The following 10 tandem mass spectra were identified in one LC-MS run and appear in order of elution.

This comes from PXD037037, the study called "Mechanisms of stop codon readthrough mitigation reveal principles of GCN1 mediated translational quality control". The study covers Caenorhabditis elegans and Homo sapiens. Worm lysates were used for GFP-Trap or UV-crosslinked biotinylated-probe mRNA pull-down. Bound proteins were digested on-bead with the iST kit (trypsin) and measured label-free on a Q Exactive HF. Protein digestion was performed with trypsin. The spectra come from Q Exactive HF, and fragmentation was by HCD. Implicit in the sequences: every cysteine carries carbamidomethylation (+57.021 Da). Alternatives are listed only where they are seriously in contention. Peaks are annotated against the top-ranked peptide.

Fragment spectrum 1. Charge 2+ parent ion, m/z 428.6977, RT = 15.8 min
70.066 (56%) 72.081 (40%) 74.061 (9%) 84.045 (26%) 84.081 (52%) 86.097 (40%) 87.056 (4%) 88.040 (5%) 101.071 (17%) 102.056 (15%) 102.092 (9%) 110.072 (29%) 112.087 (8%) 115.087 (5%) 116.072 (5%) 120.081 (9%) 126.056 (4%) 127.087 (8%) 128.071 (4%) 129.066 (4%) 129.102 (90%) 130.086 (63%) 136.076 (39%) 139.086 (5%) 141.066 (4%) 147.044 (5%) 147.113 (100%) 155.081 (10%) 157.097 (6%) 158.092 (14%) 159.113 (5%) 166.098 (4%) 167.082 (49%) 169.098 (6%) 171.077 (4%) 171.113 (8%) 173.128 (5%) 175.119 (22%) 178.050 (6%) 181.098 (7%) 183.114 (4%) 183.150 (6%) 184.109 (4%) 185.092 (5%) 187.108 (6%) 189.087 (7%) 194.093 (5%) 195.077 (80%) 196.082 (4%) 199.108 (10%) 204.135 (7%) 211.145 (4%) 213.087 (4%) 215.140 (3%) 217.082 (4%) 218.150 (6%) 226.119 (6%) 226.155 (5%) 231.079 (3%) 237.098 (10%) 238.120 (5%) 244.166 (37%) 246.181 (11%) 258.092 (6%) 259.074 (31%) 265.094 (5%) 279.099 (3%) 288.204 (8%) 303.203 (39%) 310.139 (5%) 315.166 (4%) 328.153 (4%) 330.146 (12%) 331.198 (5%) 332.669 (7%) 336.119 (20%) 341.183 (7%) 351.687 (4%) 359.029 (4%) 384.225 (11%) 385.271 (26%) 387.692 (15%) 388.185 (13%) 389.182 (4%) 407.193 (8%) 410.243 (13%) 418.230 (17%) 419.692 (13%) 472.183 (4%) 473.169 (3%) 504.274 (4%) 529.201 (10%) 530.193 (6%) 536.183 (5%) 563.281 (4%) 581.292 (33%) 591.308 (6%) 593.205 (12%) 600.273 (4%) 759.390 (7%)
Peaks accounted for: y1+ = 147.113 | y2+ = 246.181 | y3+ = 303.203 | y4+ = 418.230 | y5+ = 581.292 | y1-H2O+ = 129.102 | y1-NH3+ = 130.086 | y5-H2O+ = 563.281 | b2-H2O+ = 258.092 | b2-NH3+ = 259.074 | b4-H2O+ = 536.183 | b5-H2O+ = 593.205 | a1+ = 101.071 | parent-H2O++ = 419.692 | internal YDG = 336.119 | V immonium = 72.081 | Q-NH3 immonium = 84.045 | K-NH3 immonium = 84.081 | D immonium = 88.040 | Y immonium = 136.076
Peptide: QM[Oxidation]YDGVK (very high)
Modifications: oxidation on M2 | Monoisotopic mass: 855.3797 Da | Bonds covered: 5 of 6 | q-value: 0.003 | Residues the ladder does not order: Q1-M2

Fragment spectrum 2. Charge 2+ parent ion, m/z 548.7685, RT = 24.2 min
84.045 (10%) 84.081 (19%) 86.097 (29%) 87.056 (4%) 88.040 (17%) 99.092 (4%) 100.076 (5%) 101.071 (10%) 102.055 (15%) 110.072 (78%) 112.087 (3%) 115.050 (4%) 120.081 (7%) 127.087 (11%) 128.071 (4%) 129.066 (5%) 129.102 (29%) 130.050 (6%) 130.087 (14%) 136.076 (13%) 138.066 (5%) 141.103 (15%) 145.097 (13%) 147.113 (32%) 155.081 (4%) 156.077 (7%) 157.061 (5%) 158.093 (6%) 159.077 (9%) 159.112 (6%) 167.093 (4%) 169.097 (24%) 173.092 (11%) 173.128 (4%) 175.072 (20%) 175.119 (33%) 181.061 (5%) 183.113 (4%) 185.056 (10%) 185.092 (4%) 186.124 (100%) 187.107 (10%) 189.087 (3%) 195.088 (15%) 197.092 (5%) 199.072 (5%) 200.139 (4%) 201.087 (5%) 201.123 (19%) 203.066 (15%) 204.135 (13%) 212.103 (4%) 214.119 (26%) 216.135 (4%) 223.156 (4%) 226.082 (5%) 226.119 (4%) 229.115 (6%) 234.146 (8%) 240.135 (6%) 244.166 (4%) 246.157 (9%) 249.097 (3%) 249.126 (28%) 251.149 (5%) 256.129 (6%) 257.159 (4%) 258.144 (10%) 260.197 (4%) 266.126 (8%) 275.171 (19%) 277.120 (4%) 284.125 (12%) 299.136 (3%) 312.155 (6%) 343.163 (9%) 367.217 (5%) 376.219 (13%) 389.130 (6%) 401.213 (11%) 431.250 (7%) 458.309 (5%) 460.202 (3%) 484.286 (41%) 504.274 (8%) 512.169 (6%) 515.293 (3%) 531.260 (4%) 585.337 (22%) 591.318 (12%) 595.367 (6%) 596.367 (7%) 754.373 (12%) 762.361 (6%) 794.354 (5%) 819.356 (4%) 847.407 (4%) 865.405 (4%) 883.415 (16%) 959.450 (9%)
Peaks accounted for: y1+ = 147.113 | y2+ = 204.135 | y3+ = 275.171 | y4+ = 376.219 | y6+ = 504.274 | y8+ = 754.373 | y9+ = 883.415 | b2+ = 214.119 | b3+ = 343.163 | y1-H2O+ = 129.102 | y1-NH3+ = 130.087 | y2-NH3+ = 187.107 | y3-H2O+ = 257.159 | y3-NH3+ = 258.144 | y9-H2O+ = 865.405 | b2-NH3+ = 197.092 | a1+ = 87.056 | a2+ = 186.124 | E-H2O immonium = 84.045 | K-NH3 immonium = 84.081 | E immonium = 102.055 | Y immonium = 136.076
Peptide: NVEYSGATAGK (very high)
Modifications: none | Monoisotopic mass: 1095.5197 Da | Bonds covered: 7 of 10 | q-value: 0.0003 | Organism: Caenorhabditis elegans | Residues the ladder does not order: N1-V2, Y4-S5, G6-A7

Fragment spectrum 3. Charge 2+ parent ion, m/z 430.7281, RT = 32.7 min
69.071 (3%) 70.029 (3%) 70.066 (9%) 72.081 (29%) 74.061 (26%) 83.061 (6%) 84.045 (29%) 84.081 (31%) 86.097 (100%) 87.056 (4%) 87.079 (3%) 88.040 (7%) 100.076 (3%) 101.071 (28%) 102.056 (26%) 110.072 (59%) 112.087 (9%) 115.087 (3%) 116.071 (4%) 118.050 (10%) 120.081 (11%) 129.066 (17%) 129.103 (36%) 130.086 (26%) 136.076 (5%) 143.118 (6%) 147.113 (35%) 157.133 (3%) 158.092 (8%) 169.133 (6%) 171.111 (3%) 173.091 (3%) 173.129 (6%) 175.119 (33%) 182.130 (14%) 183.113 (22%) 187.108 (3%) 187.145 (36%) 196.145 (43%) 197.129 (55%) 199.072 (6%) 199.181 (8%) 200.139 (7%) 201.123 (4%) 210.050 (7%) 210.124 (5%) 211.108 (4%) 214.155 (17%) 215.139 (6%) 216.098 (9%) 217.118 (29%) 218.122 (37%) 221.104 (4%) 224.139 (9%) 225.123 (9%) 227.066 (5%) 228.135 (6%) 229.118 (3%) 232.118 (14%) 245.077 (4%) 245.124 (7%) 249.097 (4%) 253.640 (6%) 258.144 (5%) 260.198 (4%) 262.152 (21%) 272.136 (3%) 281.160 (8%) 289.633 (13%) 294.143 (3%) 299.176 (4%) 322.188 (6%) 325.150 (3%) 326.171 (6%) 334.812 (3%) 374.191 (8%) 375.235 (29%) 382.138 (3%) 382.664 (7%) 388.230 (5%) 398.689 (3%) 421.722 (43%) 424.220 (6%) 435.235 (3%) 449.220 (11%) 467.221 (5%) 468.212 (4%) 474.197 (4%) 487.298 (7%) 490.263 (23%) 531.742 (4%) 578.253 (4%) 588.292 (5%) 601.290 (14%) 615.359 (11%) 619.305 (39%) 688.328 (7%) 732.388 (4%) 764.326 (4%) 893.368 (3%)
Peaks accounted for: y1+ = 175.119 | y2+ = 262.152 | y3+ = 375.235 | y4+ = 490.263 | y5+ = 619.305 | y6+ = 732.388 | y1-NH3+ = 158.092 | y2-NH3+ = 245.124 | y5-H2O+ = 601.290 | b2-H2O+ = 224.139 | b2-NH3+ = 225.123 | b4-H2O+ = 468.212 | a1+ = 101.071 | a2+ = 214.155 | parent-H2O++ = 421.722 | E-H2O immonium = 84.045 | L/I immonium = 86.097 | D immonium = 88.040 | E immonium = 102.056 | R-NH3 immonium = 112.087
Peptide: QIEDLSR (very high)
Modifications: none | Monoisotopic mass: 859.4399 Da | Bonds covered: 6 of 6 | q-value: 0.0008 | Organism: Caenorhabditis elegans | Residues the ladder does not order: none

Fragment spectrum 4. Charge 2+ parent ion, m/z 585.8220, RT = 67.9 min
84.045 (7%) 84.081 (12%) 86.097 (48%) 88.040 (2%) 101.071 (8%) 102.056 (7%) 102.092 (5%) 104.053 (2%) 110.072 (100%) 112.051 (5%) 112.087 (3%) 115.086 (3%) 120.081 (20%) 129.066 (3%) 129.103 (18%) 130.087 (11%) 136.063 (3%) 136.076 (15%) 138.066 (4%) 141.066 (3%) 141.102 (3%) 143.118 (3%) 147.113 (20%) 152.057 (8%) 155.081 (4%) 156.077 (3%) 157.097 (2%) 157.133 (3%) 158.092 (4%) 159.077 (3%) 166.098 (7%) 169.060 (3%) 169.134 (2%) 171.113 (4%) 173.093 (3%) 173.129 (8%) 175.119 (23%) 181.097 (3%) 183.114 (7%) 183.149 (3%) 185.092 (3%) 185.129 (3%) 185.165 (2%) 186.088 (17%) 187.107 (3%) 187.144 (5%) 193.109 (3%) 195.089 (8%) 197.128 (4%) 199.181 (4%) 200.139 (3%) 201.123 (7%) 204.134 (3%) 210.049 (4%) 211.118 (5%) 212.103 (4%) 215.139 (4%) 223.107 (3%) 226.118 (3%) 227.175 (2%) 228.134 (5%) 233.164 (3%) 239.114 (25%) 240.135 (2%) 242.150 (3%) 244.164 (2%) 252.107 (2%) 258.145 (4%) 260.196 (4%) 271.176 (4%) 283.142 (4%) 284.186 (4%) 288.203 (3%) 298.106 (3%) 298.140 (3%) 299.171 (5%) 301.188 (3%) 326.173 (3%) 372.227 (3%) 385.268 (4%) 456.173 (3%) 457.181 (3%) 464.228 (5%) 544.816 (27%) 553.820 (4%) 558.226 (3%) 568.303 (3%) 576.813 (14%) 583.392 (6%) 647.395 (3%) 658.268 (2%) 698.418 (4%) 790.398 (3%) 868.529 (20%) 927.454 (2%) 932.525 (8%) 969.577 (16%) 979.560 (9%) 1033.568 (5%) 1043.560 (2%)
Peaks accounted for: y1+ = 175.119 | y2+ = 288.203 | y5+ = 647.395 | y8+ = 932.525 | y9+ = 1033.568 | b2+ = 239.114 | y1-NH3+ = 158.092 | y2-NH3+ = 271.176 | y5-CH4SO+ = 583.392 | y6-CH4SO+ = 698.418 | y8-CH4SO+ = 868.529 | y9-CH4SO+ = 969.577 | a2+ = 211.118 | parent-CH4SO++ = 553.820 | parent-H2O++ = 576.813 | L/I immonium = 86.097 | D immonium = 88.040 | M immonium = 104.053 | H immonium = 110.072 | R-NH3 immonium = 112.087
Peptide: HTGIDM[Oxidation]VIIR (very high)
Modifications: oxidation on M6 | Monoisotopic mass: 1169.6227 Da | Bonds covered: 5 of 9 | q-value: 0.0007 | Organism: Caenorhabditis elegans | Residues the ladder does not order: G3-D5, M6-I8

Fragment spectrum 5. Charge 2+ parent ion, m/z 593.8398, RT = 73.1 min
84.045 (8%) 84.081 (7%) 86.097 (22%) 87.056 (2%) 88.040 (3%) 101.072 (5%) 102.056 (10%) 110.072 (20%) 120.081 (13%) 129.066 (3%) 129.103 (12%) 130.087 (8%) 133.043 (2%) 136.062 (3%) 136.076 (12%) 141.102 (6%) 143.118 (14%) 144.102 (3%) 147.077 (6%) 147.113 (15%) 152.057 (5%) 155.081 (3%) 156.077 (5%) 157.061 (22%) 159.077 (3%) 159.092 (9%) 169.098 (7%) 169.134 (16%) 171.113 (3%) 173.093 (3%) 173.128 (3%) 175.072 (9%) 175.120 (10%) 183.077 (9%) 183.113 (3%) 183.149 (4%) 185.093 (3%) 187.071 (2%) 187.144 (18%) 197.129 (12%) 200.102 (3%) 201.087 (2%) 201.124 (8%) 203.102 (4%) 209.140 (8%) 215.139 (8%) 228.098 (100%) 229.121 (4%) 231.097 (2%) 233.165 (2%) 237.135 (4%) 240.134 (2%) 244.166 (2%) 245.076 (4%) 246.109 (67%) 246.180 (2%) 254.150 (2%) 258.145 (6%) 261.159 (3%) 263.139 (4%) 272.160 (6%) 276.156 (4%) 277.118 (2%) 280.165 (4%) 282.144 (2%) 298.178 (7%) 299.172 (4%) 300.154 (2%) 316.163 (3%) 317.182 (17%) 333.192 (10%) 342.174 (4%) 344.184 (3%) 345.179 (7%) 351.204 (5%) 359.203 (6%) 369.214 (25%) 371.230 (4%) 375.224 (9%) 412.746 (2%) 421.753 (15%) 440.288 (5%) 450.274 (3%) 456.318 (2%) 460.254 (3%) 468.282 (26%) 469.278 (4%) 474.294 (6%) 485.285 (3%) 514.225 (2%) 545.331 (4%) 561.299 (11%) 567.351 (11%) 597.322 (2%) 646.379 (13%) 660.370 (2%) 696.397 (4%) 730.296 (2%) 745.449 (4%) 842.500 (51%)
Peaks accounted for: y1+ = 147.113 | y2+ = 276.156 | y3+ = 375.224 | y4+ = 474.294 | y5+ = 545.331 | y6+ = 646.379 | y7+ = 745.449 | y8+ = 842.500 | y8++ = 421.753 | b2+ = 175.072 | b3+ = 246.109 | b4+ = 345.179 | y1-H2O+ = 129.103 | y1-NH3+ = 130.087 | y2-H2O+ = 258.145 | y8-H2O++ = 412.746 | b2-H2O+ = 157.061 | b3-H2O+ = 228.098 | a2+ = 147.077 | a4+ = 317.182 | internal AV-CO = 143.118 | internal TA-H2O = 155.081 | internal SA = 159.077 | internal VP-CO = 169.134 | internal AV = 171.113 | internal TA = 173.093 | internal VT-CO = 173.128 | internal VT-H2O = 183.113 | internal VP = 197.129 | internal VT = 201.124 | internal VTA-H2O = 254.150 | internal VTA = 272.160 | internal PVT-H2O = 280.165 | internal PVT = 298.178 | internal PVTA = 369.214 | internal VTAV = 371.230 | internal PVTAV = 468.282 | internal PVTAVV = 567.351 | E-H2O immonium = 84.045 | K-NH3 immonium = 84.081 | E immonium = 102.056
Peptide: SSAVPVTAVVEK (very high)
Modifications: none | Monoisotopic mass: 1185.6605 Da | Bonds covered: 10 of 11 | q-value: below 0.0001 | Organism: Caenorhabditis elegans | Residues the ladder does not order: none

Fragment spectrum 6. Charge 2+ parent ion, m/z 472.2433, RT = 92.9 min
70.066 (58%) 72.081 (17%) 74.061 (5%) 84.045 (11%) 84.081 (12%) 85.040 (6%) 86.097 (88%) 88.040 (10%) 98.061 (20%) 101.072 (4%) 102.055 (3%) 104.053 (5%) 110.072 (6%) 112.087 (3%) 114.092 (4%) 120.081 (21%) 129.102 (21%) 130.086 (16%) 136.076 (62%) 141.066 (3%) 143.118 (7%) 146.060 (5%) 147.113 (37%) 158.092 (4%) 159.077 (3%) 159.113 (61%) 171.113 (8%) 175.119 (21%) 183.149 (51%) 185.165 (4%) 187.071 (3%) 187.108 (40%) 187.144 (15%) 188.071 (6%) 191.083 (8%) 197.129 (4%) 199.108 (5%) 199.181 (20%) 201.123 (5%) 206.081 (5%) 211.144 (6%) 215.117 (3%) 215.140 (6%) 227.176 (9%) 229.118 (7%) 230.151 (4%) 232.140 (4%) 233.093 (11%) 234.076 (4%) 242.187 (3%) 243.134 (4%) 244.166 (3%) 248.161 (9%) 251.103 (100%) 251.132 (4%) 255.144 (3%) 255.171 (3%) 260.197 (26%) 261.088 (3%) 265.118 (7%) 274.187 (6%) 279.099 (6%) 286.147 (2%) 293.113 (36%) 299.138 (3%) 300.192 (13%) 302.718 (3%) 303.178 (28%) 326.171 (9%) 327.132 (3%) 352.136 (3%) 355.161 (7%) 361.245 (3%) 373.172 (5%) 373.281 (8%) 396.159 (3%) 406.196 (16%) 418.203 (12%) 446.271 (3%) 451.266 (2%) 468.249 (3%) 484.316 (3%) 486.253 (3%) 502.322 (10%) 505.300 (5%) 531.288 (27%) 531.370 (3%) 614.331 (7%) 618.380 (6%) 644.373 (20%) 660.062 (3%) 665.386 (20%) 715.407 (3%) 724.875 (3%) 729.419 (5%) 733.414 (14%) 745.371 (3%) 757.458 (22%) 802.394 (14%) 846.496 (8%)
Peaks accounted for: y1+ = 147.113 | y2+ = 260.197 | y3+ = 373.281 | y4+ = 502.322 | y5+ = 665.386 | b2+ = 279.099 | y1-H2O+ = 129.102 | y1-NH3+ = 130.086 | y2-H2O+ = 242.187 | y4-H2O+ = 484.316 | b2-H2O+ = 261.088 | a1+ = 88.040 | a2+ = 251.103 | internal YEI = 406.196 | E-H2O immonium = 84.045 | K-NH3 immonium = 84.081 | L/I immonium = 86.097 | E immonium = 102.055 | Y immonium = 136.076
Peptide: DYYEILK (very high)
Modifications: none | Monoisotopic mass: 942.4698 Da | Bonds covered: 5 of 6 | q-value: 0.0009 | Organism: Caenorhabditis elegans | Residues the ladder does not order: D1-Y2
Likely interfering peptide: SVLLLDAGR, charge 2, m/z 472.28; its peaks: y1+ = 175.119 | b2+ = 187.108 | y2+ = 232.140 | b3+ = 300.192 | y3+ = 303.178 | y4+ = 418.203 | y5+ = 531.288 | y6+ = 644.373 | y7+ = 757.458

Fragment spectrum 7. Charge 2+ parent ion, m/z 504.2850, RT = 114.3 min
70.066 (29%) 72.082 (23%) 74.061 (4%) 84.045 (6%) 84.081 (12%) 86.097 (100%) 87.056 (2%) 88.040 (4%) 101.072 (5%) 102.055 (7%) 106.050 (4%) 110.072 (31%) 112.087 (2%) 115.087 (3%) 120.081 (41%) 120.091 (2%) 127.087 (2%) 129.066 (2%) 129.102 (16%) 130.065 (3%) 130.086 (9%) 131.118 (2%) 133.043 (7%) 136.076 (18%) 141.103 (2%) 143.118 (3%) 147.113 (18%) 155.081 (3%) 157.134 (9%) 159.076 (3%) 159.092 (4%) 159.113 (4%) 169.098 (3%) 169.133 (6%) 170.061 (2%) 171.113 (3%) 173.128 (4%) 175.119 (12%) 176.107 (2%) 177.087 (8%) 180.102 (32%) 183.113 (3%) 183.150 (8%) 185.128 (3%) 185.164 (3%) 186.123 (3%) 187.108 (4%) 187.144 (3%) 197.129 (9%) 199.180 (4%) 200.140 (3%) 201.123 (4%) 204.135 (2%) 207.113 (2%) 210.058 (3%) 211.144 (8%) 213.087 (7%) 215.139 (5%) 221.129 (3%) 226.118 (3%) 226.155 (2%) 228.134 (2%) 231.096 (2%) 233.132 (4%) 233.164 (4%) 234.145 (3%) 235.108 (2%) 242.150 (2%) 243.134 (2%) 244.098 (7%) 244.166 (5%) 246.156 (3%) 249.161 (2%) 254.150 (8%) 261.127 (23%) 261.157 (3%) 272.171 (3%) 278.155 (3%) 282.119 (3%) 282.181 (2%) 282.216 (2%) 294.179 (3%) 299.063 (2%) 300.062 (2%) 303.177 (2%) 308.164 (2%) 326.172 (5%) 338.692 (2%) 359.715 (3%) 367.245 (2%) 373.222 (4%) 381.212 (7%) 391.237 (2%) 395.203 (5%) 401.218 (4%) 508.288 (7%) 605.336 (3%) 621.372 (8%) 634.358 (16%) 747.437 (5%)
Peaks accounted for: y1+ = 147.113 | y2+ = 234.145 | y3+ = 381.212 | y6+ = 634.358 | y7+ = 747.437 | b2+ = 261.127 | y1-H2O+ = 129.102 | y1-NH3+ = 130.086 | b2-CH4SO+ = 197.129 | a2+ = 233.132 | internal PGV = 254.150 | internal PGVF = 401.218 | P immonium = 70.066 | V immonium = 72.082 | K-NH3 immonium = 84.081 | L/I immonium = 86.097 | F immonium = 120.081
Peptide: IM[Oxidation]IPGVFSK (very high)
Modifications: oxidation on M2 | Monoisotopic mass: 1006.5521 Da | Bonds covered: 5 of 8 | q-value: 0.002 | Organism: Caenorhabditis elegans | Residues the ladder does not order: I1-M2, P4-V6

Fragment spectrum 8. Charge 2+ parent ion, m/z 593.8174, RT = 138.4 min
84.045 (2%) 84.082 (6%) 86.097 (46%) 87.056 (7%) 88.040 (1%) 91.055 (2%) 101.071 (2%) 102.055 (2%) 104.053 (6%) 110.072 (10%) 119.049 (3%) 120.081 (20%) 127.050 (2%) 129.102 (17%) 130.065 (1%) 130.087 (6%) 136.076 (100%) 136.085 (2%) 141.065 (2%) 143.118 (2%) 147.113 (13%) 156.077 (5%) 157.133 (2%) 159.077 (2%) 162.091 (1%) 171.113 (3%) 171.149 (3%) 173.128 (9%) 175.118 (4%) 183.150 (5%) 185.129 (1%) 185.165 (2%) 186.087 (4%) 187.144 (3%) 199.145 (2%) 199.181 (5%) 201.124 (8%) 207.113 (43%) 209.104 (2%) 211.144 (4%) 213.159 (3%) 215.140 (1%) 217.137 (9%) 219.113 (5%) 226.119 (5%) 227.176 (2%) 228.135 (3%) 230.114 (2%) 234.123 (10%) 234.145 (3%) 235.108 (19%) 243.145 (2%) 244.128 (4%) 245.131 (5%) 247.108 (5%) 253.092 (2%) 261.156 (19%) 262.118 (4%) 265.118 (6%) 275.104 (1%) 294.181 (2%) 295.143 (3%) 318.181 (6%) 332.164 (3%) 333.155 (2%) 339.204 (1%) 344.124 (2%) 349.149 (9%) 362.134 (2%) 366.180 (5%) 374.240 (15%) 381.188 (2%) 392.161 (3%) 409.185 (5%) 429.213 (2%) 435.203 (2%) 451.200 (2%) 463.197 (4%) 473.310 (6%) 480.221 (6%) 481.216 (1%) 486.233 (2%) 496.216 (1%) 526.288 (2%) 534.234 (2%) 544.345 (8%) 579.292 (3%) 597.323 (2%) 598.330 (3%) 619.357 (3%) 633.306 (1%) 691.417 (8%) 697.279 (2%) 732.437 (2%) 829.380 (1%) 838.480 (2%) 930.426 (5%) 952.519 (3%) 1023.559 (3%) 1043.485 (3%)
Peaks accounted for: y1+ = 147.113 | y2+ = 261.156 | y3+ = 374.240 | y4+ = 473.310 | y5+ = 544.345 | y6+ = 691.417 | y7+ = 838.480 | y8+ = 952.519 | y9+ = 1023.559 | b2+ = 235.108 | b3+ = 349.149 | b4+ = 496.216 | y1-H2O+ = 129.102 | y1-NH3+ = 130.087 | y2-H2O+ = 243.145 | y2-NH3+ = 244.128 | a2+ = 207.113 | internal AV-CO = 143.118 | internal AV = 171.113 | internal VL-CO = 185.165 | internal AN = 186.087 | internal VL = 213.159 | internal FA = 219.113 | internal LN = 228.135 | internal NF-CO = 234.123 | internal NF = 262.118 | internal FF = 295.143 | internal FAV = 318.181 | internal ANF = 333.155 | internal FFA = 366.180 | internal NFF = 409.185 | internal ANFF = 480.221 | K-NH3 immonium = 84.082 | L/I immonium = 86.097 | N immonium = 87.056 | F immonium = 120.081 | Y immonium = 136.076
Peptide: YANFFAVLNK (very high)
Modifications: none | Monoisotopic mass: 1185.6182 Da | Bonds covered: 9 of 9 | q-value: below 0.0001 | Organism: Caenorhabditis elegans | Residues the ladder does not order: none

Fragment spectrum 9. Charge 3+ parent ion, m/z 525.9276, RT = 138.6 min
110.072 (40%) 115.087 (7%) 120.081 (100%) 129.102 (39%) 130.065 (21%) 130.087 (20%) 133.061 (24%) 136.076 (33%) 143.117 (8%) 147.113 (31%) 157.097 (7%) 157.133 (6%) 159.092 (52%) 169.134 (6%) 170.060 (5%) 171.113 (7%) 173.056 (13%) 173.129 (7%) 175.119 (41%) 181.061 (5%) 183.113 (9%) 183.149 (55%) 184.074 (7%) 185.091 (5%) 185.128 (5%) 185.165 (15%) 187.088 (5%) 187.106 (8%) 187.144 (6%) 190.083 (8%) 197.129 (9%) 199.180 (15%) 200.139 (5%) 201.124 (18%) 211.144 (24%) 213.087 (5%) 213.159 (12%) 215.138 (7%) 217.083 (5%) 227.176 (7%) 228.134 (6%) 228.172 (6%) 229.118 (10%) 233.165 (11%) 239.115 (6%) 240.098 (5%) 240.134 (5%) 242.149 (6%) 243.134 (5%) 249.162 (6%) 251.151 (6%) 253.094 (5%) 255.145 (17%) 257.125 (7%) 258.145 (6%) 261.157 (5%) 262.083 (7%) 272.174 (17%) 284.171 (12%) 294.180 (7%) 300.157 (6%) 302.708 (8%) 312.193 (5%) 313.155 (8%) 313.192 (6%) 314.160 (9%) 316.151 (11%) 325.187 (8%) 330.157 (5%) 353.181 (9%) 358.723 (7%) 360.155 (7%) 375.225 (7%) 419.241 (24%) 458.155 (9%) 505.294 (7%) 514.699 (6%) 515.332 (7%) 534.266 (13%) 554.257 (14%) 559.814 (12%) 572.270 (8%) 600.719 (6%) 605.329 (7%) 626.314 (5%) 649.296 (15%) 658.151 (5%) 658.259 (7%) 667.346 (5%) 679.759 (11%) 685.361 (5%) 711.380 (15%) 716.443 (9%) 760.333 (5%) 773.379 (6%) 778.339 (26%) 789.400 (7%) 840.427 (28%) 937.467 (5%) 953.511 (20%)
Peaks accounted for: y1+ = 175.119 | y2+ = 272.174 | y3+ = 419.241 | y4+ = 534.266 | y5+ = 649.296 | y6+ = 778.339 | b2+ = 257.125 | b5+ = 572.270 | b6+ = 685.361 | y2-NH3+ = 255.145 | y5-H2O++ = 316.151 | y6-H2O+ = 760.333 | b2-H2O+ = 239.115 | b2-NH3+ = 240.098 | b3-NH3+ = 353.181 | b5-H2O+ = 554.257 | b6-H2O+ = 667.346 | internal DFP = 360.155 | F immonium = 120.081
Peptide: QQISDLLEDDFPR (very high)
Modifications: none | Monoisotopic mass: 1574.7577 Da | Bonds covered: 9 of 12 | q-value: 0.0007 | Organism: Caenorhabditis elegans | Residues the ladder does not order: I3-D5

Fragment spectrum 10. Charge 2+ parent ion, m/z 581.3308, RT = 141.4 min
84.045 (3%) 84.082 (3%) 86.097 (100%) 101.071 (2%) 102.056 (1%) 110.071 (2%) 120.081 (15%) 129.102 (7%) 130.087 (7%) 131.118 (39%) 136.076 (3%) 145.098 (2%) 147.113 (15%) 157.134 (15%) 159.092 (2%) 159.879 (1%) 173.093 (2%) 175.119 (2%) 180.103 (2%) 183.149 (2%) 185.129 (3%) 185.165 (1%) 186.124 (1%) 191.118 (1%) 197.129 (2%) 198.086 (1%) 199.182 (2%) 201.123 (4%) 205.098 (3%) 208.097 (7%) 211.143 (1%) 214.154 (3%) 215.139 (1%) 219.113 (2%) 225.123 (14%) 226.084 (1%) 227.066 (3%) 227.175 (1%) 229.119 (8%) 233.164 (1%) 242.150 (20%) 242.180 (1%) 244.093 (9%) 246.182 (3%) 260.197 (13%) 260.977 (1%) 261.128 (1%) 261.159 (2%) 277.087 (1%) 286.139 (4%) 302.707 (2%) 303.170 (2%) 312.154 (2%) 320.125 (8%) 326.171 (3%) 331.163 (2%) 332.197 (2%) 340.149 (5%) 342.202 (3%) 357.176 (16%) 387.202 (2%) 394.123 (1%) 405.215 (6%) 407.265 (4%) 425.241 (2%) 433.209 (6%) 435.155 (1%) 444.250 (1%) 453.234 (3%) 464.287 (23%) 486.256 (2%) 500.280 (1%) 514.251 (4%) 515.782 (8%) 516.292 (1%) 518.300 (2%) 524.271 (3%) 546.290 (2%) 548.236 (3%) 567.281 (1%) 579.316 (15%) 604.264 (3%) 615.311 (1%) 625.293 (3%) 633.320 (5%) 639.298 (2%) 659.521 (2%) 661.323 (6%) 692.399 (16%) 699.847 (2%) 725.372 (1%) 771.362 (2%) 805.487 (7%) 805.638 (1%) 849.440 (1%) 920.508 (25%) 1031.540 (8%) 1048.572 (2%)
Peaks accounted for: y1+ = 147.113 | y2+ = 260.197 | y3+ = 407.265 | y4+ = 464.287 | y5+ = 579.316 | y6+ = 692.399 | y7+ = 805.487 | y8+ = 920.508 | y9+ = 1048.572 | b2+ = 242.150 | b3+ = 357.176 | y1-H2O+ = 129.102 | y1-NH3+ = 130.087 | y9-NH3+ = 1031.540 | y9-H2O++ = 515.782 | b2-NH3+ = 225.123 | b3-NH3+ = 340.149 | b4-NH3+ = 453.234 | a2+ = 214.154 | internal IL-CO = 199.182 | internal DI-CO = 201.123 | internal GF = 205.098 | internal IL = 227.175 | internal DI = 229.119 | internal FI-CO = 233.164 | internal QD = 244.093 | internal FI = 261.159 | internal LDG = 286.139 | internal DGF = 320.125 | internal DIL = 342.202 | internal LDGF = 433.209 | Q-NH3 immonium = 84.045 | K-NH3 immonium = 84.082 | L/I immonium = 86.097 | Q immonium = 101.071 | F immonium = 120.081
Peptide: LQDILDGFIK (very high)
Modifications: none | Monoisotopic mass: 1160.6441 Da | Bonds covered: 9 of 9 | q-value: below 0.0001 | Organism: Caenorhabditis elegans | Residues the ladder does not order: none